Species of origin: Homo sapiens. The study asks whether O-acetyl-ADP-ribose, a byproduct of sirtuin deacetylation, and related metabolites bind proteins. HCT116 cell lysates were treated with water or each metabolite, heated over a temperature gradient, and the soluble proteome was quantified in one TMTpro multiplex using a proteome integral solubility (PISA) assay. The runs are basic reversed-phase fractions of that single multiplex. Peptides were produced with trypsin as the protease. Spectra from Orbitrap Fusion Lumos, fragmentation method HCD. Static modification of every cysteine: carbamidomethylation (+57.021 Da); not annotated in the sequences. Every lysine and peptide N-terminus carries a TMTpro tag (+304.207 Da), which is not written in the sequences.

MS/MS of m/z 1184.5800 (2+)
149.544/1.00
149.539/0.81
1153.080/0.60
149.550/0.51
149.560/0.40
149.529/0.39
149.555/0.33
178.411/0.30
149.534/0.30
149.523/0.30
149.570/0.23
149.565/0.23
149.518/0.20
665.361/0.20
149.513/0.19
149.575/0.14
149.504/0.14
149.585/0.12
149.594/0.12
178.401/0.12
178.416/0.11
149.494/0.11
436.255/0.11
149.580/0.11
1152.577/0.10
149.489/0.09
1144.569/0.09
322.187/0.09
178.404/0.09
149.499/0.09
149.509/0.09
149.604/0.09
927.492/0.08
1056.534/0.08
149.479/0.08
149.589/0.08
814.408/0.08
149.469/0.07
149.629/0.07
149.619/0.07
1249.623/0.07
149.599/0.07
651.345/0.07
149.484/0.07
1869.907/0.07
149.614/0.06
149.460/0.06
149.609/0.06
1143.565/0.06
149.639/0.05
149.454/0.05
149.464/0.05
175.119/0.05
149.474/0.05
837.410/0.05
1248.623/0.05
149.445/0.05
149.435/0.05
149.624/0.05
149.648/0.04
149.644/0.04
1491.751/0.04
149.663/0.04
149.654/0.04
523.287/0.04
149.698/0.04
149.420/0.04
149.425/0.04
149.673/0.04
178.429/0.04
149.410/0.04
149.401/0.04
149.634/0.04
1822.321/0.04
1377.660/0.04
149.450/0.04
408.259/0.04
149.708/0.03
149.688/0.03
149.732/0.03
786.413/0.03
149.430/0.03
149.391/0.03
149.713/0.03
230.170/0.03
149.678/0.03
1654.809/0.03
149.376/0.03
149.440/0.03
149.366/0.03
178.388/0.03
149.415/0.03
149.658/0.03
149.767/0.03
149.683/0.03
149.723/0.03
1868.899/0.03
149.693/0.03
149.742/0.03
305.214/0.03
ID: MSQYLESM[Oxidation]QIGDTIEFR (90%)
Mods: oxidation on M8
Molecular formula: C96[13C]7H163N23[15N]2O34S2
Error: +1.8 ppm
Explained intensity: 12%
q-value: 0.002
Organism: Homo sapiens
Neutral mass: 2367.145 Da
Explained peaks:
175.12 y1+
322.19 y2+
665.36 y5+
837.41 y7+
436.26 b1+
523.29 b2+
651.35 b3+
814.41 b4+
927.49 b5+
1056.53 b6+
1143.57 b7+
1248.62 y11-CH4SO+
1377.66 y12-CH4SO+
1868.90 y16-CH4SO+
408.26 a1+
786.41 a4+
1152.58 precursor-CH4SO++
305.21 intact tag
1249.62 y11-CH4SO+ iso1